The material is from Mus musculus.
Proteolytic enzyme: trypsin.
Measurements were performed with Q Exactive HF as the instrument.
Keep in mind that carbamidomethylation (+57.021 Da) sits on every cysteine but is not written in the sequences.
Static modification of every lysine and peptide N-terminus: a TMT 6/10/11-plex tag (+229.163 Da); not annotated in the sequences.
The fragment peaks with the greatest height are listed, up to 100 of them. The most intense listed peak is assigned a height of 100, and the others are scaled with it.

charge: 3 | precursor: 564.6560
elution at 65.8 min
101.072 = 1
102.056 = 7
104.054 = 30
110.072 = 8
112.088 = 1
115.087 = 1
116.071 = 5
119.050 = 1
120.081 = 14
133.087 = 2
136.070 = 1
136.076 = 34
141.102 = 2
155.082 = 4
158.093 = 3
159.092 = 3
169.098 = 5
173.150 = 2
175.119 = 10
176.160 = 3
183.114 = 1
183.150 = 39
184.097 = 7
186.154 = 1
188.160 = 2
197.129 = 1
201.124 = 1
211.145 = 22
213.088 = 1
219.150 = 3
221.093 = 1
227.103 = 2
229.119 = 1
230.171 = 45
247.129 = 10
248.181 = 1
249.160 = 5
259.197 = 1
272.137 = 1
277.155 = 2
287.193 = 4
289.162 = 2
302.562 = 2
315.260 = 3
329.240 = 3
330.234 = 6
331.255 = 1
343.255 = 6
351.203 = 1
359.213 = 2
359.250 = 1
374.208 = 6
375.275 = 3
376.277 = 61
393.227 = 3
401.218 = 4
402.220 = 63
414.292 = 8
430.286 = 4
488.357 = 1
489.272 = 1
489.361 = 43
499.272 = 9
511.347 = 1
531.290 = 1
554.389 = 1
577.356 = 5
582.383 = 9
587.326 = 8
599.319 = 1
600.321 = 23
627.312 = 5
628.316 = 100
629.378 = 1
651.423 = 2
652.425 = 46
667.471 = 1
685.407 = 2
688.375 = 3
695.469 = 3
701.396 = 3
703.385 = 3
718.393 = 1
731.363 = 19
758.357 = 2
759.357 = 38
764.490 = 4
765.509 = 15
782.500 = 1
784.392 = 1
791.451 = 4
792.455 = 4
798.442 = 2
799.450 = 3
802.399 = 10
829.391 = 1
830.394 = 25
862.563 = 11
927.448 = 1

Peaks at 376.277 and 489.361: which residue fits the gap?
The gap is 113.084, which matches leucine or isoleucine (L/I), residue mass 113.084.

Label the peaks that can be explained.
| m/z | ion |
|---|---|
| 376.28 | y1 |
| 489.36 | y2 |
| 652.43 | y3 |
| 765.51 | y4 |
| 862.56 | y5 |
| 703.39 | y10^2+ |
| 287.19 | b1 |
| 402.22 | b2 |
| 499.27 | b3 |
| 628.32 | b4 |
| 759.36 | b5 |
| 830.39 | b6 |
| 927.45 | b7 |
| 359.25 | y1-NH3 |
| 259.20 | a1 |
| 600.32 | a4 |
| 731.36 | a5 |
| 802.40 | a6 |
| 141.10 | internal-AP-CO |
| 169.10 | internal-AP |
| 183.15 | internal-PL-CO |
| 211.15 | internal-PL |
| 213.09 | internal-DP |
| 227.10 | internal-PE |
| 249.16 | internal-LY-CO |
| 277.16 | internal-LY |
| 374.21 | internal-PLY |
| 102.06 | immonium E |
| 104.05 | immonium M |
| 136.08 | immonium Y |
| 230.17 | whole tag |

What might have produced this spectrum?
1. GDPEMAPLYLK 0.99

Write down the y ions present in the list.
y1, y2, y3, y4, y5 and y10.

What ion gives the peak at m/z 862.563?
m/z 862.563 is due to y5, that is, the last 5 residues (PLYLK), charge 1+.

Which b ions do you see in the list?
b1, b2, b3, b4, b5, b6 and b7.

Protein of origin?
E3 ubiquitin-protein ligase HECTD1 (Hectd1, Q69ZR2), residues 513 to 523.